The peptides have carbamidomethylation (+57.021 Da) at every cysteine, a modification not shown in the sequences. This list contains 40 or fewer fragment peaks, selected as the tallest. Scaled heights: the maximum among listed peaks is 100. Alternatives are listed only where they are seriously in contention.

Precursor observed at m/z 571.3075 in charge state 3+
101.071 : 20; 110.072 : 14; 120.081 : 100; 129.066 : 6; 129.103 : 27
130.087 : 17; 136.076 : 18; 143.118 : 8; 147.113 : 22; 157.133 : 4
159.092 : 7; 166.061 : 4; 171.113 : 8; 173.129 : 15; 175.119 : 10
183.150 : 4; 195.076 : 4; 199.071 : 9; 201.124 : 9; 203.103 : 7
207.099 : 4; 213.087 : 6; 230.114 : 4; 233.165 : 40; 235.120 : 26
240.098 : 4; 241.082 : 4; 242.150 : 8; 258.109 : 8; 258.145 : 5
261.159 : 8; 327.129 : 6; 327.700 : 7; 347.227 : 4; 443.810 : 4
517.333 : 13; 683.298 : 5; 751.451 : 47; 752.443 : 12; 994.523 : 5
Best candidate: FLQESLGADPHAVSLK [fairly high]
Modified residues: none | Precursor error: +3.8 ppm | Share of listed intensity explained: 81% | Cleavages seen: 7 of 15 | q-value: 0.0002 | Neutral mass: 1710.901 Da | Stretches of unproven order: F1-L2, Q3-L6, G7-D9, A12-V13, S14-L15
Fragment assignments:
imm. F 120.081
y7+ 751.451
a2+ 233.165
y1-H2O+ 129.103
int(PH) 235.120
y1+ 147.113
imm. Q 101.071
y1-NH3+ 130.087
int(SL-CO) 173.129
imm. H 110.072
y5+ 517.333
int(SL) 201.124
int(LQ) 242.150
int(QE) 258.109
int(LG-CO) 143.118
int(LG) 171.113
b2+ 261.159
y6++ 327.700
int(DP) 213.087
int(GA) 129.066
y10+ 994.523
int(SLG) 258.145
int(QE-H2O) 240.098
int(QE-CO) 230.114
y3+ 347.227

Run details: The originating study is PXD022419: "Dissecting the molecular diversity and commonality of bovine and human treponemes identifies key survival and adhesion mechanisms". Sample conditions: material: cell pellet. Digest: trypsin. Source instrument: Q Exactive.